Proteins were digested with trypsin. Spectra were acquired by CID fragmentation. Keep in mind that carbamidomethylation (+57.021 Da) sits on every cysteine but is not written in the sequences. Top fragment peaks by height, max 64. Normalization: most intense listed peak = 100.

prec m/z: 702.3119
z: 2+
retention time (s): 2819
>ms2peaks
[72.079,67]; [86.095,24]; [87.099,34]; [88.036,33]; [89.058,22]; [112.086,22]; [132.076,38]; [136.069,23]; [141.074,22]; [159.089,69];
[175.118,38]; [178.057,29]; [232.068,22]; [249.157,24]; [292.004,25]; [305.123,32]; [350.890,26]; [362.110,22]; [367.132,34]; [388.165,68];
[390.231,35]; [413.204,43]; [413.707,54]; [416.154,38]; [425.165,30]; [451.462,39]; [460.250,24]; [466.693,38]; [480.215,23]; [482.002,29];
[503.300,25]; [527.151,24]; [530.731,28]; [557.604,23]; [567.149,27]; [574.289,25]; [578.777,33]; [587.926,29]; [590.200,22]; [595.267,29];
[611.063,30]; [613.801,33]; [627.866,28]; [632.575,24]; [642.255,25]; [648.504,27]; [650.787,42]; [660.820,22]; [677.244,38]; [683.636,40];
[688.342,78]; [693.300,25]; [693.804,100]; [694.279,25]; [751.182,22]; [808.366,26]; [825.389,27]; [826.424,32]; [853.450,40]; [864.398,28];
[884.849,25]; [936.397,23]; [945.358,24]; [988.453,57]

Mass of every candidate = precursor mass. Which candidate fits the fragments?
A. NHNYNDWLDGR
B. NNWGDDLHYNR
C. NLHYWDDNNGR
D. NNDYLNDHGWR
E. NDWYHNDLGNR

Select E (NDWYHNDLGNR). Matches among the b and y ions: 2 for A, 1 for B, 1 for C, 1 for D and 8 for E.

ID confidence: 99%
Peak identities:
175.118 → y_1 +R
574.289 → y_5
688.342 → y_6 +N
825.389 → y_7 +H
413.204 → y_7++
988.453 → y_8 +Y
416.154 → b_3 +NDW
945.358 → b_7
808.366 → y_7-NH3
578.777 → y_9-H2O++
388.165 → a_3
693.300 → prec-H2O++
693.804 → prec-NH3++
367.132 → internal HND
480.215 → internal HNDL
86.095 → immonium L/I
112.086 → immonium R-NH3
159.089 → immonium W